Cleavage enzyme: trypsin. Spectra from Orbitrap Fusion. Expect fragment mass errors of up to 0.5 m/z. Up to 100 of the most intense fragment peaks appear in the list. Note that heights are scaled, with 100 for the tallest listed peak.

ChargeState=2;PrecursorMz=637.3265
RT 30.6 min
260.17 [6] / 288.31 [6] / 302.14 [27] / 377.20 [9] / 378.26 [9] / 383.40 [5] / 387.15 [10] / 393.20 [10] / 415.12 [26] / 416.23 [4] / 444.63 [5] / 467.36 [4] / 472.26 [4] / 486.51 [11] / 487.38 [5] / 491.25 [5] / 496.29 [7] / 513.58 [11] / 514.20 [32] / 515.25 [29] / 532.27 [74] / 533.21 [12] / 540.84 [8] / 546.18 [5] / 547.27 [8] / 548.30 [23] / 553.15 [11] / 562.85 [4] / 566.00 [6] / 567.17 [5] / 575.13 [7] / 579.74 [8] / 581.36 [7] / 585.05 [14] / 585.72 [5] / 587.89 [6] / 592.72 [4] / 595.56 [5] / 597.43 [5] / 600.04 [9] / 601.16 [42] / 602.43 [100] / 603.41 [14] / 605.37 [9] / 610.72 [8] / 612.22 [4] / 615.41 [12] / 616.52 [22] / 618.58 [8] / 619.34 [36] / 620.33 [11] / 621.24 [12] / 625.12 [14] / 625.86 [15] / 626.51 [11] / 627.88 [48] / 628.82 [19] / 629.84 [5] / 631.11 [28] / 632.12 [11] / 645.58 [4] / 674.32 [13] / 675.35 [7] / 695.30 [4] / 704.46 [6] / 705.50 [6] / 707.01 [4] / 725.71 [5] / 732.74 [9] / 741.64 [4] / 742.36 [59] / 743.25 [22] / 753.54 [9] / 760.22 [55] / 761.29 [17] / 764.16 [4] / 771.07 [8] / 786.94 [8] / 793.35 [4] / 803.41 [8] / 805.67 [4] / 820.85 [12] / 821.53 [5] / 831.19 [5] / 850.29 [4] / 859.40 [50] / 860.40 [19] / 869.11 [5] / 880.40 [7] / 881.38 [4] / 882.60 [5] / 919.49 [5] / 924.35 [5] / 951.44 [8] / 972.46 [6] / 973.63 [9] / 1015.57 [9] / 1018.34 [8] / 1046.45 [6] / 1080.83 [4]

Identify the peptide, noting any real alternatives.
  DGEIVEVPM(+15.99)LR | very high

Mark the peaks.
532.27 (y4) | 760.22 (y6) | 859.40 (y7) | 972.46 (y8) | 579.74 (y10²⁺) | 302.14 (b3) | 415.12 (b4) | 514.20 (b5) | 742.36 (b7) | 387.15 (a4) | 627.88 (p-H2O²⁺) | 416.23 (b4 M+1) | 533.21 (y4 M+1) | 743.25 (b7 M+1) | 761.29 (y6 M+1) | 860.40 (y7 M+1)

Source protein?
V-type ATP synthase alpha chain (ntpA, A0A6N3H0K0), residues 189 to 199 (shared; other genes: 1).